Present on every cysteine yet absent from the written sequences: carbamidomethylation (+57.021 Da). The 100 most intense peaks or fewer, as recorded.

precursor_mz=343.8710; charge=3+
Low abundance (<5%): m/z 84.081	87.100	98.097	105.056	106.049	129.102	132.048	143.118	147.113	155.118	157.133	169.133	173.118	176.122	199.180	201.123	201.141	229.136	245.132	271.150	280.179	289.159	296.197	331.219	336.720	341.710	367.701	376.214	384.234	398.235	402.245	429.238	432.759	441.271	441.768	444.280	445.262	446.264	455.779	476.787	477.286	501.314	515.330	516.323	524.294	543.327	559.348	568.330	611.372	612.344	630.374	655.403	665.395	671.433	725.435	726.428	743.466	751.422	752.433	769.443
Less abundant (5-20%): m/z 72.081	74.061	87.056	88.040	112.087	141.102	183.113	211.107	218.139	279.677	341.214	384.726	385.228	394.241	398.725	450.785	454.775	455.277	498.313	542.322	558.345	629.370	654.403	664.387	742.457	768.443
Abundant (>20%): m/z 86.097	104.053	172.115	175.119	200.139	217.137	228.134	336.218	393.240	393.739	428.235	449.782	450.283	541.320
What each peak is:
L/I immonium 86.10
N immonium 87.06
L/I immonium iso1 87.10
M immonium 104.05
M immonium iso1 105.06
R-NH3 immonium 112.09
y(1) 175.12
y(1) iso1 176.12
int LN-CO 200.14
int LN-CO iso1 201.14
a(2) 217.14
a(2) iso1 218.14
int LN 228.13
int LN iso1 229.14
b(2) 245.13
int NR 271.15
y(4)++ 279.68
y(4)++ iso1 280.18
y(2) 331.22
y(5)++ 336.22
y(5)++ iso1 336.72
int LNR 384.23
y(6)-NH3++ 384.73
y(6)-NH3++ iso1 385.23
y(6)++ 393.24
y(6)++ iso1 393.74
y(6)++ iso2 394.24
y(3)-NH3 428.24
y(3)-NH3 iso1 429.24
y(7)-NH3++ 441.27
y(7)-NH3++ iso1 441.77
y(3) 445.26
y(3) iso1 446.26
y(7)++ 449.78
y(7)++ iso1 450.28
y(7)++ iso2 450.79
y(4)-NH3 541.32
y(4)-NH3 iso1 542.32
y(4)-NH3 iso2 543.33
y(4) 558.35
y(4) iso1 559.35
y(5)-NH3 654.40
y(5)-NH3 iso1 655.40
y(5) 671.43
y(6)-NH3 768.44
y(6)-NH3 iso1 769.44
Possible peptides: {"MLNILNRR": 0.50, "MLNIINRR": 0.50}
Precursor neutral mass: 1028.591 Da

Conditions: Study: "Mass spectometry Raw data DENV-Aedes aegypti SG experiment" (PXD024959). The study's record names Aedes aegypti and Dengue virus. The peptides come from proteins digested with trypsin.